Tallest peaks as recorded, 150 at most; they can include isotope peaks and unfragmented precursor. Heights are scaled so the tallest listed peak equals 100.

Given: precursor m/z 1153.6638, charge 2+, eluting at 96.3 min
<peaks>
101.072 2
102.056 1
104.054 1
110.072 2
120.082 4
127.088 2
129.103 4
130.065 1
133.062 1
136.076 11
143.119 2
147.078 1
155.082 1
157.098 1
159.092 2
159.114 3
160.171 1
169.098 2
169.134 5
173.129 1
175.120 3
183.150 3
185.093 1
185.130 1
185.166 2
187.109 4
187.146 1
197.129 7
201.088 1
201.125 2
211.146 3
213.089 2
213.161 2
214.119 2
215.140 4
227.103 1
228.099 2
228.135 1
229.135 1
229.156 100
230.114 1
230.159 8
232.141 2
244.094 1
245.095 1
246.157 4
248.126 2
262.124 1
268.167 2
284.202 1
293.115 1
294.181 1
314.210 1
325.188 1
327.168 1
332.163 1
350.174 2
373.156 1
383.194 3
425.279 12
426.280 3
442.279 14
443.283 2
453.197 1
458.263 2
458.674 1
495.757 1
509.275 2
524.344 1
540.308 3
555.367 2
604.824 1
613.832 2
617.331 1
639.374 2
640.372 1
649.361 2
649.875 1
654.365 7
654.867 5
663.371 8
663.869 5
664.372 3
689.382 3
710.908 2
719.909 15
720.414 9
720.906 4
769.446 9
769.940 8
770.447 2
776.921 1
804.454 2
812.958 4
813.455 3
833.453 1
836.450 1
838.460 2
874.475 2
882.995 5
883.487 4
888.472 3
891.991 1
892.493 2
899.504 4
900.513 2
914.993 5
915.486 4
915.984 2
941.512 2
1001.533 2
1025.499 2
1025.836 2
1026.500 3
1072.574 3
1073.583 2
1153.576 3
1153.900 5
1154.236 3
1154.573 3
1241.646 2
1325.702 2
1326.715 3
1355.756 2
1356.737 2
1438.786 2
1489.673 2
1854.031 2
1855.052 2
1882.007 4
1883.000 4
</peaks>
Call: GGGTFLRPIPETVLVSSAVPVPL
Reliability: 0.75
Alternative assignments: none close
Peak labels: 229.156 -> y2, 425.279 -> y4, 524.344 -> y5, 769.446 -> y8, 689.382 -> b7, 899.504 -> b9, 613.832 -> b12 2+, 1325.702 -> b13, 663.371 -> b13 2+, 1438.786 -> b14, 719.909 -> b14 2+, 812.958 -> b16 2+, 891.991 -> b18 2+, 1882.007 -> b19, 941.512 -> b19 2+, 211.146 -> y2-H2O, 604.824 -> b12-H2O 2+, 654.365 -> b13-H2O 2+, 710.908 -> b14-H2O 2+, 804.454 -> b16-NH3 2+, 882.995 -> b18-H2O 2+, 159.114 -> int. VS-CO, 169.098 -> int. VS-H2O, 169.134 -> int. VP-CO, 173.129 -> int. TV-CO, 185.166 -> int. VL-CO, 187.109 -> int. VS, 197.129 -> int. VP, 201.125 -> int. TV, 213.161 -> int. VL, 227.103 -> int. PE, 268.167 -> int. AVP, 294.181 -> int. PVP, 314.210 -> int. TVL, 639.374 -> int. PETVLV, 102.056 -> imm(E), 120.082 -> imm(F), 230.159 -> y2 isotope, 426.280 -> y4 isotope, 640.372 -> int. PETVLV isotope, 654.867 -> b13-H2O 2+ isotope, 663.869 -> b13 2+ isotope, 664.372 -> b13 2+ 2nd isotope, 720.414 -> b14 2+ isotope, 770.447 -> y8 isotope, 813.455 -> b16 2+ isotope, 892.493 -> b18 2+ isotope, 900.513 -> b9 isotope, 1326.715 -> b13 isotope, 1883.000 -> b19 isotope

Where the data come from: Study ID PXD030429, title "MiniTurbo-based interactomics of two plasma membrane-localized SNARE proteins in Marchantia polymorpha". The material is from Marchantia polymorpha. For digestion, trypsin was used. Measured on Q Exactive (HCD).